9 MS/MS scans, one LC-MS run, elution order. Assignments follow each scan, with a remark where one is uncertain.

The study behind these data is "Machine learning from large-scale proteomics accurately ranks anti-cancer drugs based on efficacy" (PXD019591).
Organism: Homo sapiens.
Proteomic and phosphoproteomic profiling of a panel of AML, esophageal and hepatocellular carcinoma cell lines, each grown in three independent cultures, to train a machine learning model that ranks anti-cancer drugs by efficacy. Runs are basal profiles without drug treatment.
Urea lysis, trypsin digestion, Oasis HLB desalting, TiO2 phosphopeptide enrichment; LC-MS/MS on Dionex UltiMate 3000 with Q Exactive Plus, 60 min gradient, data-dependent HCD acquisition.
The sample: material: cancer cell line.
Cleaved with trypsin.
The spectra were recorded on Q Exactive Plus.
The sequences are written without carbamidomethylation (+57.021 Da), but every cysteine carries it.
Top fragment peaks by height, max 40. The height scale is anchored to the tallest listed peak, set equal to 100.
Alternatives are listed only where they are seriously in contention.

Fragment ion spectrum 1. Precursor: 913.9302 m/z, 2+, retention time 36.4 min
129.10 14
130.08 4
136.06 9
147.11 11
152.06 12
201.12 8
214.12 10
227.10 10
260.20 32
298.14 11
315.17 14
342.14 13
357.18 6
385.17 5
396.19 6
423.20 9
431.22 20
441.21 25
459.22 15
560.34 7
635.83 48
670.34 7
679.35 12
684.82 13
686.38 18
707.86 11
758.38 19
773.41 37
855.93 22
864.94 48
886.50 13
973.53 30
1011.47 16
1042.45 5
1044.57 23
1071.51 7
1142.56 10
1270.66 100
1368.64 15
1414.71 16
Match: GGVTGSPEASISGS[Phospho]KGDLK (0.90); alternatively GGVTGSPEASIS[Phospho]GSKGDLK (0.05)
Chemical formula: C72H124N21O32P; Precursor mass error: -0.0 ppm; Explained intensity: 85%; Bonds covered: 8 of 18; Taxon: Homo sapiens; Measured neutral mass: 1825.846 Da
Peak annotations (best match): 129.10 -> y(1)-H2O | 130.08 -> y(1)-NH3 | 147.11 -> y(1) | 201.12 -> internal-VT | 214.12 -> b(3) | 227.10 -> internal-PE | 260.20 -> y(2) | 298.14 -> internal-PEA | 315.17 -> b(4) | 385.17 -> internal-SPEA | 431.22 -> a(6) | 441.21 -> b(6)-H2O | 459.22 -> b(6) | 560.34 -> y(5) | 635.83 -> y(13)-H3PO4 2+ | 679.35 -> y(14)-H3PO4 2+ | 684.82 -> y(13) 2+ | 686.38 -> y(7)-H3PO4 | 707.86 -> y(15)-H3PO4 2+ | 758.38 -> y(16)-H3PO4 2+ | 773.41 -> y(8)-H3PO4 | 864.94 -> precursor-H3PO4 2+ | 886.50 -> y(9)-H3PO4 | 973.53 -> y(10)-H3PO4 | 1044.57 -> y(11)-H3PO4 | 1071.51 -> y(10) | 1142.56 -> y(11) | 1270.66 -> y(13)-H3PO4 | 1368.64 -> y(13) | 1414.71 -> y(15)-H3PO4

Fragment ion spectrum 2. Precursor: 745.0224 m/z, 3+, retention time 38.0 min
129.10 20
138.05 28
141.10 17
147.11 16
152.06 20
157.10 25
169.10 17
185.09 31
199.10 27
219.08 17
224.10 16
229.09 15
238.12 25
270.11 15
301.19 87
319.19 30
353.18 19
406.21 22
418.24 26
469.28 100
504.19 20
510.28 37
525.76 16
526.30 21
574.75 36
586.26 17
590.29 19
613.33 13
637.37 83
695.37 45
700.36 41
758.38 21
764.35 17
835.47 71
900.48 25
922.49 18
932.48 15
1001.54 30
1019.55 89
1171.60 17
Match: ESAAPAS[Phospho]PAPSPAPSPTPAPPQK (0.45); alternatively ESAAPASPAPS[Phospho]PAPSPTPAPPQK (0.30); alternatively ES[Phospho]AAPASPAPSPAPSPTPAPPQK (0.15)
Taxon: Homo sapiens; Measured neutral mass: 2232.045 Da
Peak annotations (best match): 129.10 -> y(1)-H2O | 141.10 -> internal-AP-CO | 147.11 -> y(1) | 157.10 -> internal-PS-CO | 169.10 -> internal-AP | 185.09 -> internal-PS | 270.11 -> b(3)-H2O | 319.19 -> y(6) 2+ | 353.18 -> internal-PAPS | 418.24 -> y(8) 2+ | 469.28 -> y(4) | 504.19 -> internal-PAS[Phospho]PA | 510.28 -> y(10) 2+ | 637.37 -> y(6) | 764.35 -> b(9)-H3PO4 | 835.47 -> y(8) | 922.49 -> y(9) | 1001.54 -> y(10)-H2O | 1019.55 -> y(10)

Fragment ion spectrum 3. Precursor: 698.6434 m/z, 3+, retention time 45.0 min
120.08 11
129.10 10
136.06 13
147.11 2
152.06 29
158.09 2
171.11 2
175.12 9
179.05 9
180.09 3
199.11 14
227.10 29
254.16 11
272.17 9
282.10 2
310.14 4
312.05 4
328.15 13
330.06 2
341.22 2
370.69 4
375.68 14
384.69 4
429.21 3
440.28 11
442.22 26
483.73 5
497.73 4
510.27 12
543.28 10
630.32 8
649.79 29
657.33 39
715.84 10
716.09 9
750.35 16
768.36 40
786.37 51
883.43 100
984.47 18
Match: RPTSTSSS[Phospho]PETPEFSTFR (0.80); alternatively RPTSTSS[Phospho]SPETPEFSTFR (0.15)
Taxon: Homo sapiens; Measured neutral mass: 2092.908 Da
Peak annotations (best match): 120.08 -> imm F | 158.09 -> y(1)-NH3 | 171.11 -> internal-PT-CO | 175.12 -> y(1) | 199.11 -> internal-PT | 227.10 -> internal-PE | 254.16 -> b(2) | 310.14 -> internal-PET-H2O | 328.15 -> internal-PET | 384.69 -> y(6)-H2O 2+ | 442.22 -> y(7) 2+ | 483.73 -> y(8)-H2O 2+ | 510.27 -> y(4) | 543.28 -> b(5) | 630.32 -> b(6) | 657.33 -> y(5) | 768.36 -> y(6)-H2O | 786.37 -> y(6) | 883.43 -> y(7) | 984.47 -> y(8)

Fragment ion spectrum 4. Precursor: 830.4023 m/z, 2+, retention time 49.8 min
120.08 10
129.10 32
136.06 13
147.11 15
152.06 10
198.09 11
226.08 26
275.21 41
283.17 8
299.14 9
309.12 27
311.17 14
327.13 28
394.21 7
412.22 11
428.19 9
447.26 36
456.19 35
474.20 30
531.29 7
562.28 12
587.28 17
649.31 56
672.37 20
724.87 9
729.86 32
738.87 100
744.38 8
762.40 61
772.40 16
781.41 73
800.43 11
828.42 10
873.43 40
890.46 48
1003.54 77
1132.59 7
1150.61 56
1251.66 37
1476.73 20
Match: LS[Phospho]QTFLQLSDGDKK (0.98)
Chemical formula: C69H115N18O27P; Precursor mass error: -1.0 ppm; Explained intensity: 61%; Bonds covered: 10 of 13; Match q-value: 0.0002; Taxon: Homo sapiens; Measured neutral mass: 1658.790 Da
Peak annotations: 120.08 -> imm F | 129.10 -> y(1)-H2O | 147.11 -> y(1) | 275.21 -> y(2) | 311.17 -> b(3)-H3PO4 | 412.22 -> b(4)-H3PO4 | 447.26 -> y(4) | 562.28 -> y(5) | 649.31 -> y(6) | 672.37 -> b(6)-H3PO4 | 724.87 -> y(13)-H3PO4 2+ | 762.40 -> y(7) | 781.41 -> precursor-H3PO4 2+ | 800.43 -> b(7)-H3PO4 | 873.43 -> y(8)-NH3 | 890.46 -> y(8) | 1003.54 -> y(9) | 1132.59 -> y(10)-H2O | 1150.61 -> y(10) | 1251.66 -> y(11)

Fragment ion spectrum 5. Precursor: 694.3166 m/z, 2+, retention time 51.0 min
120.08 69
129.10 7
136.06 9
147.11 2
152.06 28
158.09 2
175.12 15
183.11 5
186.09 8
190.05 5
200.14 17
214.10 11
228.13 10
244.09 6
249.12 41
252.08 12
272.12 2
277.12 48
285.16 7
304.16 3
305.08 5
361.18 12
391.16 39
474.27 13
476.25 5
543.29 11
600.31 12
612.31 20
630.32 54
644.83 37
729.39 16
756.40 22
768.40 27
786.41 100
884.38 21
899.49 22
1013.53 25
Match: FENLGVSS[Phospho]LGER (0.90); alternatively FENLGVS[Phospho]SLGER (0.05)
Chemical formula: C56H91N16O23P; Precursor mass error: +0.4 ppm; Explained intensity: 71%; Bonds covered: 7 of 11; Taxon: Homo sapiens; Measured neutral mass: 1386.619 Da
Peak annotations (best match): 120.08 -> imm F | 158.09 -> y(1)-NH3 | 175.12 -> y(1) | 200.14 -> internal-NL-CO | 228.13 -> internal-NL | 244.09 -> internal-EN | 249.12 -> a(2) | 277.12 -> b(2) | 285.16 -> internal-NLG | 304.16 -> y(2) | 361.18 -> y(3) | 391.16 -> b(3) | 474.27 -> y(4) | 543.29 -> y(5)-H3PO4 | 630.32 -> y(6)-H3PO4 | 729.39 -> y(7)-H3PO4 | 786.41 -> y(8)-H3PO4 | 884.38 -> y(8) | 899.49 -> y(9)-H3PO4 | 1013.53 -> y(10)-H3PO4

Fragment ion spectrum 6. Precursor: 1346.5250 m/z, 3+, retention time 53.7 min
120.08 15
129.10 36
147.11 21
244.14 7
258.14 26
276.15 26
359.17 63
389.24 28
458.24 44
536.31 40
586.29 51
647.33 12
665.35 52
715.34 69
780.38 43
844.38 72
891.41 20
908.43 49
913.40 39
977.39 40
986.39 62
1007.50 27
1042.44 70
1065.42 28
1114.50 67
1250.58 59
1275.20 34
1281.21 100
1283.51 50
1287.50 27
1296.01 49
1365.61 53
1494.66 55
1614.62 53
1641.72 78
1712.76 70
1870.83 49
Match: RSDVQEES[Phospho]EGS[Phospho]DTDDNKDSAAFEDNEVQDEFLEK (0.60); alternatively RSDVQEES[Phospho]EGSDT[Phospho]DDNKDSAAFEDNEVQDEFLEK (0.30); alternatively RSDVQEES[Phospho]EGSDTDDNKDS[Phospho]AAFEDNEVQDEFLEK (0.05)
Taxon: Homo sapiens; Measured neutral mass: 4036.553 Da
Peak annotations (best match): 120.08 -> imm F | 129.10 -> y(1)-H2O | 147.11 -> y(1) | 244.14 -> b(2) | 258.14 -> y(2)-H2O | 276.15 -> y(2) | 359.17 -> b(3) | 389.24 -> y(3) | 458.24 -> b(4) | 536.31 -> y(4) | 586.29 -> b(5) | 647.33 -> y(5)-H2O | 665.35 -> y(5) | 715.34 -> b(6) | 780.38 -> y(6) | 844.38 -> b(7) | 891.41 -> y(7)-NH3 | 908.43 -> y(7) | 913.40 -> b(8)-H3PO4 | 1007.50 -> y(8) | 1042.44 -> b(9)-H3PO4 | 1114.50 -> y(19) 2+ | 1250.58 -> y(10) | 1365.61 -> y(11) | 1494.66 -> y(12) | 1641.72 -> y(13) | 1712.76 -> y(14) | 1870.83 -> y(16)

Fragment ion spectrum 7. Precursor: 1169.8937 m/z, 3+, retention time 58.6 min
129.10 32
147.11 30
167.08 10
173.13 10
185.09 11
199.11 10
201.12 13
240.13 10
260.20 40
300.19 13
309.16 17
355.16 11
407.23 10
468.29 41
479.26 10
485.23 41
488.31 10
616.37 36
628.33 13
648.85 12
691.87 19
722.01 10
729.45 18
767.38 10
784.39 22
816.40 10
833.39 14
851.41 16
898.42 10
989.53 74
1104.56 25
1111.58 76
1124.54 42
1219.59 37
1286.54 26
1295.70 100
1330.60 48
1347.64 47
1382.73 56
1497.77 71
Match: KEELGASS[Phospho]PSYGPPNLGFVDSPSSGTHLGGLELK (0.60); alternatively KEELGAS[Phospho]SPSYGPPNLGFVDSPSSGTHLGGLELK (0.15); alternatively KEELGASSPS[Phospho]YGPPNLGFVDSPSSGTHLGGLELK (0.10); alternatively KEELGASSPSY[Phospho]GPPNLGFVDSPSSGTHLGGLELK (0.05)
Taxon: Homo sapiens; Measured neutral mass: 3506.659 Da
Peak annotations (best match): 129.10 -> y(1)-H2O | 147.11 -> y(1) | 185.09 -> b(3)-H2O 2+ | 240.13 -> b(2)-H2O | 260.20 -> y(2) | 309.16 -> internal-PPN | 479.26 -> internal-PPNLG | 616.37 -> y(6) | 628.33 -> b(6) | 691.87 -> y(14) 2+ | 729.45 -> y(7) | 784.39 -> b(8)-H3PO4 | 1111.58 -> y(22) 2+ | 1286.54 -> b(12) | 1295.70 -> y(13) | 1382.73 -> y(14) | 1497.77 -> y(15)

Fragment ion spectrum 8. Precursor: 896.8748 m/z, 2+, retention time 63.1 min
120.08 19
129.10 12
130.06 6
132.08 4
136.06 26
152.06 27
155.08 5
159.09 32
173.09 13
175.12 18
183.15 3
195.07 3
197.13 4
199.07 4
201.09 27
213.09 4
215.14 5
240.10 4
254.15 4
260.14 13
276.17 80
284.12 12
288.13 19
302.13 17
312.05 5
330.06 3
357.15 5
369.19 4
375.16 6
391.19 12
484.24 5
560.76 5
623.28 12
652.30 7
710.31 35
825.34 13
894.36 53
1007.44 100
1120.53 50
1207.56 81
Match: AETWSLLS[Phospho]DSTMDTR (0.99)
Chemical formula: C71H114N19O31PS; Precursor mass error: -2.0 ppm; Explained intensity: 80%; Bonds covered: 8 of 14; Measured neutral mass: 1791.735 Da
Peak annotations: 159.09 -> imm W | 173.09 -> a(2) | 175.12 -> y(1) | 201.09 -> b(2) | 260.14 -> internal-TW-CO | 276.17 -> y(2) | 284.12 -> b(3)-H2O | 288.13 -> internal-TW | 302.13 -> b(3) | 357.15 -> internal-TWS-H2O | 375.16 -> internal-TWS | 391.19 -> y(3) | 560.76 -> y(10)-H3PO4 2+ | 623.28 -> y(5) | 710.31 -> y(6) | 825.34 -> y(7) | 894.36 -> y(8)-H3PO4 | 1007.44 -> y(9)-H3PO4 | 1120.53 -> y(10)-H3PO4 | 1207.56 -> y(11)-H3PO4

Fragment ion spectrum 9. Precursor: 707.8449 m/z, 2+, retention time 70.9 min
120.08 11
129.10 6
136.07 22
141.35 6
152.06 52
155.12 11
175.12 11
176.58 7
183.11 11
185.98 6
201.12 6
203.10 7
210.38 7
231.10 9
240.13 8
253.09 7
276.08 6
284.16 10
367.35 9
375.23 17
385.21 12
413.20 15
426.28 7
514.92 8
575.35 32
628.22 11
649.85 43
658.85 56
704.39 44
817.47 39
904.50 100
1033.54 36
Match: S[Phospho]LTESLESILSR (0.80); alternatively SLT[Phospho]ESLESILSR (0.20)
Taxon: Homo sapiens; Measured neutral mass: 1413.675 Da
Peak annotations (best match): 175.12 -> y(1) | 183.11 -> b(2)-H3PO4 | 201.12 -> internal-SL | 231.10 -> internal-TE | 253.09 -> a(2) | 284.16 -> b(3)-H3PO4 | 375.23 -> y(3) | 413.20 -> b(4)-H3PO4 | 575.35 -> y(5) | 658.85 -> precursor-H3PO4 2+ | 704.39 -> y(6) | 817.47 -> y(7) | 904.50 -> y(8) | 1033.54 -> y(9)